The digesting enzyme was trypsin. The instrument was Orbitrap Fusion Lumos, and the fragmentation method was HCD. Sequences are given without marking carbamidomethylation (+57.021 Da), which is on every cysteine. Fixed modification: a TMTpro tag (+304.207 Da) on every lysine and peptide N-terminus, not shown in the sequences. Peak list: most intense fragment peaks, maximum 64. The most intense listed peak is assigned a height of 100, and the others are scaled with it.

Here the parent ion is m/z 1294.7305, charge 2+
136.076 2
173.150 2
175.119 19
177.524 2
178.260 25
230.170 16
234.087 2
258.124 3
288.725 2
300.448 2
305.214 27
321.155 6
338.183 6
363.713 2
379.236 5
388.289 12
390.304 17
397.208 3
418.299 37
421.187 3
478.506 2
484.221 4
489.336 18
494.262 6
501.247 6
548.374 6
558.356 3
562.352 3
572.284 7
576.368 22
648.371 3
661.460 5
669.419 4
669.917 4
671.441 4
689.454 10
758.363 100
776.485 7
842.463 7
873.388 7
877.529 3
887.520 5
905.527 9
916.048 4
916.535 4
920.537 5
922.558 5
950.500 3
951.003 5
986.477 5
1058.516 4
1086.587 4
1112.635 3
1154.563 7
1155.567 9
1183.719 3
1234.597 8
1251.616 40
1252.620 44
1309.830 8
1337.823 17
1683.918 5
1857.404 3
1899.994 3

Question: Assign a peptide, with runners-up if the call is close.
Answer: LASLSEKPPAIDWAYYR
Confidence: 0.99

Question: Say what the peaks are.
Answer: 136.076 -> immonium Y | 175.119 -> y1 | 258.124 -> internal-WA | 305.214 -> tag ion | 321.155 -> y2-NH3 | 338.183 -> y2 | 379.236 -> internal-PPAI | 390.304 -> a1 | 397.208 -> internal-PAID | 418.299 -> b1 | 421.187 -> internal-WAY | 484.221 -> y3-NH3 | 489.336 -> b2 | 494.262 -> internal-PPAID | 501.247 -> y3 | 548.374 -> a3 | 558.356 -> b3-H2O | 562.352 -> internal-EK | 572.284 -> y4 | 576.368 -> b3 | 661.460 -> a4 | 671.441 -> b4-H2O | 689.454 -> b4 | 758.363 -> y5 | 776.485 -> b5 | 842.463 -> y11++ | 873.388 -> y6 | 877.529 -> a6 | 887.520 -> b6-H2O | 905.527 -> b6 | 916.048 -> b12++ | 950.500 -> y13++ | 951.003 -> y13++ iso1 | 986.477 -> y7 | 1154.563 -> y9 | 1155.567 -> y9 iso1 | 1234.597 -> y10-NH3 | 1251.616 -> y10 | 1252.620 -> y10 iso1 | 1309.830 -> a7 | 1337.823 -> b7 | 1683.918 -> y11 | 1899.994 -> y13